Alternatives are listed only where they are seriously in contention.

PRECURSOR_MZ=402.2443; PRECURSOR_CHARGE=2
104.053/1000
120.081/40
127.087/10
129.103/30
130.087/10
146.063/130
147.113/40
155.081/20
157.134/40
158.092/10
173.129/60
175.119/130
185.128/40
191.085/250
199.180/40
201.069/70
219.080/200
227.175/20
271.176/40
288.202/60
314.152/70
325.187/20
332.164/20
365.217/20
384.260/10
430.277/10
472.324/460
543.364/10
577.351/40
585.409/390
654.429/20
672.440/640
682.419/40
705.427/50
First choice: MSLAILR
Assignment confidence: secure, 99%
Chemical formula: C35H66N10O9S
Theoretical neutral mass: 802.4735 Da
Bonds covered: 5 of 6
Matched peaks: 104.053: immonium M; 672.440: y6; 472.324: y4; 585.409: y5; 191.085: a2; 219.080: b2; 175.119: y1; 201.069: b2-H2O; 314.152: b3-H2O; 288.202: y2; 157.134: int. LA-CO; 185.128: int. LA; 199.180: int. IL-CO; 271.176: y2-NH3; 227.175: int. IL; 332.164: b3; 654.429: y6-H2O; 158.092: y1-NH3; 384.260: y3-NH3

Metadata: The sample is from Mus musculus. The sample: material: brain. Proteolysis: trypsin. Instrument | Q Exactive.